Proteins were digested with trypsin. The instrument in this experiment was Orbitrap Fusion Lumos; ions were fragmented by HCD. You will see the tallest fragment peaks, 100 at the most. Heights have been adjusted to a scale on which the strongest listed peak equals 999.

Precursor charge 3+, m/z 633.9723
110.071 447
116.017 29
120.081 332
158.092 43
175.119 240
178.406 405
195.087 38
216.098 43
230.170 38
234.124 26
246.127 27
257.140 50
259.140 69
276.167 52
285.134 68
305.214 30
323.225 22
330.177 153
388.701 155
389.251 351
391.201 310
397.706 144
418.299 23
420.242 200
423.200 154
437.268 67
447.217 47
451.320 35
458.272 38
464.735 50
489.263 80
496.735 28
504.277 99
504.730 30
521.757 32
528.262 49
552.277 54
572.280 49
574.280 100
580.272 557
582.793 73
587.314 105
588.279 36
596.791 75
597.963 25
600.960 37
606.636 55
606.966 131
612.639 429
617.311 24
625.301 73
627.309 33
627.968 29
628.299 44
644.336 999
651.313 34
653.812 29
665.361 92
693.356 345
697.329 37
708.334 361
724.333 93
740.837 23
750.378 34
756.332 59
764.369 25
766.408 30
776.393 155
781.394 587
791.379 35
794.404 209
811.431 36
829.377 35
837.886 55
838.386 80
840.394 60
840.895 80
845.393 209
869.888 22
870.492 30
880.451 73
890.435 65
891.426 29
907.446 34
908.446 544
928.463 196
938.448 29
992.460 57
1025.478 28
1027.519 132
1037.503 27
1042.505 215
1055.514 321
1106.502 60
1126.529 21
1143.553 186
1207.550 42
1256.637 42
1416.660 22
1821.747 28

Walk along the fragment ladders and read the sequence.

The uncharged mass of the precursor at m/z 633.9723 (3+) is 1898.895 Da.

Stepping through the y ions from the C-terminus, beginning from water plus a proton (19.018):
y1 175.119: +156.101 = R
y2 276.167: +101.048 = T
y3 389.251: +113.084 = L/I
y4 504.277: +115.026 = D
y5 651.313: +147.036 = M(+15.99)
y6 708.334: +57.021 = G
y7 845.393: +137.059 = H
y8 992.460: +147.067 = F
y9 1106.502: +114.042 = N
y10 1207.550: +101.048 = T
Going from the last y ion to the whole peptide (MH+): 692.35 = residues left unassigned

Stepping through the b ions from the N-terminus, beginning from a proton (1.007):
b1 420.242: +419.235 = maybe D, after taking off the terminal +304.21
b2 580.272: +160.030 = C(+57.02)
b3 693.356: +113.084 = L/I
b4 794.404: +101.048 = T
b5 908.446: +114.042 = N
b6 1055.514: +147.068 = F

Result: [419.235]C[Carbamidomethyl]LTNFHGM[Oxidation]DLTR, incomplete where a mass is shown. Any L could be I.

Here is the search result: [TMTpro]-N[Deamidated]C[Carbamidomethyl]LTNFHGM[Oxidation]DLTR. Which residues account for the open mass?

[TMTpro]-N[Deamidated] accounts for the 419.235 gap (calc. 419.234).
Peptide mass: 1898.894 Da (calculated).

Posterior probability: 99%
Fragment assignments: {"175.119": "y1", "276.167": "y2", "389.251": "y3", "504.277": "y4", "651.313": "y5", "708.334": "y6", "845.393": "y7", "423.200": "y7++", "992.460": "y8", "496.735": "y8++", "1106.502": "y9", "1207.550": "y10", "740.837": "y12++", "420.242": "b1", "580.272": "b2", "693.356": "b3", "794.404": "b4", "908.446": "b5", "1055.514": "b6", "596.791": "b7++", "625.301": "b8++", "756.332": "b10++", "158.092": "y1-NH3", "259.140": "y2-NH3", "587.314": "y5-CH4SO", "644.336": "y6-CH4SO", "781.394": "y7-CH4SO", "391.201": "y7-CH4SO++", "928.463": "y8-CH4SO", "464.735": "y8-CH4SO++", "1042.505": "y9-CH4SO", "1143.553": "y10-CH4SO", "1256.637": "y11-CH4SO", "1416.660": "y12-CH4SO", "776.393": "b4-H2O", "890.435": "b5-H2O", "891.426": "b5-NH3", "1037.503": "b6-H2O", "588.279": "b7-NH3++", "552.277": "a2", "665.361": "a3", "766.408": "a4", "880.451": "a5", "1027.519": "a6", "612.639": "p-CH4SO+++", "627.968": "p-H2O+++", "628.299": "p-NH3+++", "195.087": "int. HG", "216.098": "int. TN", "257.140": "int. FH-CO", "285.134": "int. FH", "110.071": "imm(H)", "120.081": "imm(F)", "305.214": "cleaved tag"}